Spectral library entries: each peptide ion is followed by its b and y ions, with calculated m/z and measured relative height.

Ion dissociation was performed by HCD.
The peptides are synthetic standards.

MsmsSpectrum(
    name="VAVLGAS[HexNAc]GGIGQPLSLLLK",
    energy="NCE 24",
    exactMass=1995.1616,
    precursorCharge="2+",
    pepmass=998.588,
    peak_list=[
    (147.113, 6, "y_1"),
    (260.197, 22, "y_2"),
    (270.181, 38, "b_3"),
    (373.281, 49, "y_3"),
    (383.265, 20, "b_4"),
    (440.287, 9, "b_5"),
    (486.365, 7, "y_4"),
    (511.324, 34, "b_6"),
    (573.397, 8, "y_5"),
    (783.534, 100, "y_7"),
    (911.592, 22, "y_8"),
    (968.614, 96, "y_9"),
    (1081.698, 23, "y_10"),
    (1138.719, 36, "y_11"),
    (1195.741, 50, "y_12")
]
)

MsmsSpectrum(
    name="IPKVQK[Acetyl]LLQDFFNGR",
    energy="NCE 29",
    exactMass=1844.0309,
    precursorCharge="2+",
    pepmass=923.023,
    peak_list=[
    (211.144, 9, "b_2"),
    (232.140, 9, "y_2"),
    (339.239, 24, "b_3"),
    (438.307, 29, "b_4"),
    (493.252, 7, "y_4"),
    (566.366, 9, "b_5"),
    (640.320, 38, "y_5"),
    (736.472, 27, "b_6"),
    (755.347, 21, "y_6"),
    (817.954, 20, "y_13²⁺"),
    (849.556, 18, "b_7"),
    (866.481, 100, "y_14²⁺"),
    (883.406, 35, "y_7"),
    (962.640, 11, "b_8"),
    (996.490, 36, "y_8"),
    (1109.574, 41, "y_9"),
    (1205.725, 9, "b_10"),
    (1279.679, 37, "y_10"),
    (1407.738, 36, "y_11"),
    (1506.806, 29, "y_12")
]
)

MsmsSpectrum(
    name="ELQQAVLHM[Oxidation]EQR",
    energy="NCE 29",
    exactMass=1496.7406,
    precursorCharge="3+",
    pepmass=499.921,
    peak_list=[
    (175.119, 8, "y_1"),
    (243.134, 9, "b_2"),
    (303.178, 19, "y_2"),
    (358.661, 41, "y_5²⁺"),
    (371.193, 3, "b_3"),
    (415.203, 67, "y_6²⁺"),
    (432.220, 10, "y_3"),
    (464.737, 53, "y_7²⁺"),
    (499.251, 6, "b_4"),
    (500.256, 100, "y_8²⁺"),
    (564.285, 49, "y_9²⁺"),
    (579.255, 31, "y_4"),
    (628.314, 31, "y_10²⁺"),
    (684.856, 5, "y_11²⁺"),
    (716.314, 33, "y_5"),
    (829.398, 23, "y_6"),
    (928.467, 8, "y_7"),
    (999.504, 8, "y_8")
]
)

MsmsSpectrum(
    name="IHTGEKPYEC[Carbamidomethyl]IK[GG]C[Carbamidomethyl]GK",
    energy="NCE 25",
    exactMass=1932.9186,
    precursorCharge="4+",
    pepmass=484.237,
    peak_list=[
    (147.113, 6, "y_1"),
    (204.134, 15, "y_2"),
    (251.150, 60, "b_2"),
    (303.655, 8, "y_4²⁺"),
    (333.682, 3, "b_6²⁺"),
    (352.198, 10, "b_3"),
    (352.510, 2, "b_9³⁺"),
    (360.197, 5, "y_5²⁺"),
    (364.165, 90, "y_3"),
    (382.208, 2, "b_7²⁺"),
    (423.530, 11, "y_9³⁺"),
    (440.212, 7, "y_6²⁺"),
    (463.740, 4, "b_8²⁺"),
    (466.229, 11, "y_10³⁺"),
    (509.243, 6, "y_11³⁺"),
    (524.261, 23, "b_12³⁺"),
    (528.261, 28, "b_9²⁺"),
    (538.262, 15, "b_5"),
    (561.932, 42, "y_13³⁺"),
    (577.604, 7, "b_13³⁺"),
    (586.265, 4, "y_8²⁺"),
    (596.612, 3, "b_14³⁺"),
    (606.303, 80, "y_4"),
    (607.619, 100, "y_14³⁺"),
    (608.277, 80, "b_10²⁺"),
    (634.792, 26, "y_9²⁺"),
    (664.819, 29, "b_11²⁺"),
    (666.357, 9, "b_6"),
    (698.839, 2, "y_10²⁺"),
    (719.387, 8, "y_5"),
    (763.361, 4, "y_11²⁺"),
    (785.888, 17, "b_12²⁺"),
    (791.871, 5, "y_12²⁺"),
    (879.418, 3, "y_6")
]
)

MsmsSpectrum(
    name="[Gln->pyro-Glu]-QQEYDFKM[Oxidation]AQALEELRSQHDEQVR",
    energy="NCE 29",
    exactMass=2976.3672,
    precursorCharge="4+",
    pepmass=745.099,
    peak_list=[
    (175.119, 20, "y_1"),
    (240.098, 56, "b_2"),
    (369.140, 42, "b_3"),
    (392.191, 5, "y_6²⁺"),
    (402.246, 5, "y_3"),
    (461.701, 2, "b_7²⁺"),
    (531.289, 17, "y_4"),
    (532.204, 8, "b_4"),
    (535.218, 10, "b_8²⁺"),
    (546.945, 13, "y_13³⁺"),
    (570.624, 6, "y_14³⁺"),
    (570.737, 4, "b_9²⁺"),
    (577.787, 3, "y_9²⁺"),
    (613.310, 1, "y_15³⁺"),
    (634.329, 19, "y_10²⁺"),
    (646.315, 9, "y_5"),
    (647.231, 11, "b_5"),
    (670.285, 7, "b_11²⁺"),
    (686.001, 2, "y_17³⁺"),
    (698.850, 27, "y_11²⁺"),
    (728.699, 16, "y_18³⁺"),
    (732.341, 2, "b_18³⁺"),
    (763.371, 69, "y_12²⁺"),
    (777.722, 20, "y_19³⁺"),
    (783.374, 3, "y_6"),
    (794.299, 6, "b_6"),
    (816.064, 22, "y_20³⁺"),
    (819.913, 56, "y_13²⁺"),
    (855.432, 100, "y_14²⁺"),
    (870.419, 19, "y_21³⁺"),
    (913.433, 10, "y_22³⁺"),
    (919.461, 17, "y_15²⁺"),
    (954.980, 19, "y_16²⁺"),
    (1028.497, 10, "y_17²⁺"),
    (1069.430, 4, "b_8"),
    (1140.467, 6, "b_9"),
    (1339.562, 2, "b_11")
]
)

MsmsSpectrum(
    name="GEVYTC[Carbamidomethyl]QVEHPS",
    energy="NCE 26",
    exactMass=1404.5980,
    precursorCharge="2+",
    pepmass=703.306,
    peak_list=[
    (187.071, 43, "b_2"),
    (203.103, 19, "y_2"),
    (286.140, 62, "b_3"),
    (340.162, 20, "y_3"),
    (428.685, 6, "y_7²⁺"),
    (449.203, 9, "b_4"),
    (469.204, 18, "y_4"),
    (479.208, 12, "y_8²⁺"),
    (550.251, 9, "b_5"),
    (560.740, 34, "y_9²⁺"),
    (568.273, 21, "y_5"),
    (602.259, 1, "b_10²⁺"),
    (610.274, 14, "y_10²⁺"),
    (696.331, 16, "y_6"),
    (710.281, 3, "b_6"),
    (838.340, 5, "b_7"),
    (856.362, 58, "y_7"),
    (937.408, 3, "b_8"),
    (957.409, 100, "y_8"),
    (1066.451, 3, "b_9"),
    (1120.473, 74, "y_9"),
    (1203.510, 5, "b_10"),
    (1219.541, 10, "y_10")
]
)

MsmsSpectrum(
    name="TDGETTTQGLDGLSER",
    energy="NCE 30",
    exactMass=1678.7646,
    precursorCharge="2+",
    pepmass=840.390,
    peak_list=[
    (175.119, 14, "y_1"),
    (217.082, 29, "b_2"),
    (274.103, 30, "b_3"),
    (304.162, 8, "y_2"),
    (391.194, 36, "y_3"),
    (403.146, 29, "b_4"),
    (504.194, 13, "b_5"),
    (504.278, 5, "y_4"),
    (538.273, 3, "y_10²⁺"),
    (561.299, 66, "y_5"),
    (605.241, 5, "b_6"),
    (639.320, 2, "y_12²⁺"),
    (676.326, 39, "y_6"),
    (706.289, 2, "b_7"),
    (732.352, 1, "y_14²⁺"),
    (789.410, 15, "y_7"),
    (834.348, 2, "b_8"),
    (846.432, 100, "y_8"),
    (891.369, 2, "b_9"),
    (974.490, 40, "y_9"),
    (1075.538, 56, "y_10"),
    (1176.585, 43, "y_11"),
    (1277.633, 38, "y_12"),
    (1406.676, 2, "y_13"),
    (1463.697, 5, "y_14")
]
)

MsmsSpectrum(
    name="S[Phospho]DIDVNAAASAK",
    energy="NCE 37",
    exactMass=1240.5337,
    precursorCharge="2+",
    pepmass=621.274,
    peak_list=[
    (147.113, 27, "y_1"),
    (218.150, 19, "y_2"),
    (283.033, 9, "b_2"),
    (305.182, 53, "y_3"),
    (376.219, 47, "y_4"),
    (396.117, 13, "b_3"),
    (447.256, 39, "y_5"),
    (511.144, 2, "b_4"),
    (518.293, 39, "y_6"),
    (632.336, 89, "y_7"),
    (731.405, 51, "y_8"),
    (846.432, 100, "y_9"),
    (959.516, 6, "y_10"),
    (1074.543, 2, "y_11")
]
)

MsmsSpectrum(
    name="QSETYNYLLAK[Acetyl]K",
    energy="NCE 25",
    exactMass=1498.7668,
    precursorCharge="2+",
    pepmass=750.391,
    peak_list=[
    (147.113, 32, "y_1"),
    (216.098, 24, "b_2"),
    (317.218, 38, "y_2"),
    (345.140, 19, "b_3"),
    (388.255, 77, "y_3"),
    (446.188, 5, "b_4"),
    (501.340, 51, "y_4"),
    (527.800, 4, "y_8²⁺"),
    (578.324, 4, "y_9²⁺"),
    (614.424, 48, "y_5"),
    (642.845, 5, "y_10²⁺"),
    (777.487, 49, "y_6"),
    (891.530, 100, "y_7"),
    (1054.593, 69, "y_8"),
    (1155.641, 59, "y_9"),
    (1284.683, 42, "y_10"),
    (1353.668, 4, "b_11"),
    (1371.715, 22, "y_11")
]
)

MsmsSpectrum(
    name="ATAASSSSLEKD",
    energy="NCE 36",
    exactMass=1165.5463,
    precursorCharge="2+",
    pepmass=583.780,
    peak_list=[
    (173.092, 80, "b_2"),
    (244.129, 33, "b_3"),
    (262.140, 73, "y_2"),
    (315.166, 12, "b_4"),
    (383.185, 2, "y_7²⁺"),
    (391.182, 38, "y_3"),
    (462.219, 8, "y_9²⁺"),
    (504.266, 17, "y_4"),
    (591.298, 27, "y_5"),
    (678.330, 33, "y_6"),
    (765.362, 45, "y_7"),
    (852.395, 100, "y_8"),
    (905.421, 11, "b_10"),
    (923.432, 77, "y_9"),
    (994.469, 64, "y_10"),
    (1095.516, 5, "y_11")
]
)

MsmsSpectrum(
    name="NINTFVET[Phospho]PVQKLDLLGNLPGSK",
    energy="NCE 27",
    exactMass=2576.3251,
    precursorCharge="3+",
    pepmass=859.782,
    peak_list=[
    (147.113, 6, "y_1"),
    (228.134, 44, "b_2"),
    (342.177, 14, "b_3"),
    (388.219, 34, "y_4"),
    (443.225, 10, "b_4"),
    (590.293, 8, "b_5"),
    (672.367, 50, "y_7"),
    (689.362, 17, "b_6"),
    (691.904, 7, "y_13²⁺"),
    (785.452, 19, "y_8"),
    (789.964, 23, "y_15²⁺"),
    (840.406, 13, "b_14²⁺"),
    (880.471, 9, "y_16²⁺"),
    (898.536, 13, "y_9"),
    (944.993, 17, "y_17²⁺"),
    (994.527, 47, "y_18²⁺"),
    (1013.563, 15, "y_10"),
    (1068.061, 43, "y_19²⁺"),
    (1118.585, 38, "y_20²⁺"),
    (1126.647, 22, "y_11"),
    (1175.606, 100, "y_21²⁺")
]
)

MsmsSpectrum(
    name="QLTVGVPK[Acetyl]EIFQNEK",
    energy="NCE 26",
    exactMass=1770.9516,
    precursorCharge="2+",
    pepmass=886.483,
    peak_list=[
    (147.113, 1, "y_1"),
    (242.150, 10, "b_2"),
    (343.198, 5, "b_3"),
    (390.198, 4, "y_3"),
    (442.266, 2, "b_4"),
    (499.287, 4, "b_5"),
    (518.257, 1, "y_4"),
    (587.809, 20, "y_9²⁺"),
    (598.356, 8, "b_6"),
    (637.343, 2, "y_10²⁺"),
    (665.325, 8, "y_5"),
    (765.912, 2, "y_13²⁺"),
    (778.409, 2, "y_6"),
    (907.452, 3, "y_7"),
    (1077.557, 2, "y_8"),
    (1174.610, 100, "y_9"),
    (1273.679, 7, "y_10"),
    (1330.700, 28, "y_11"),
    (1429.769, 8, "y_12"),
    (1530.816, 10, "y_13")
]
)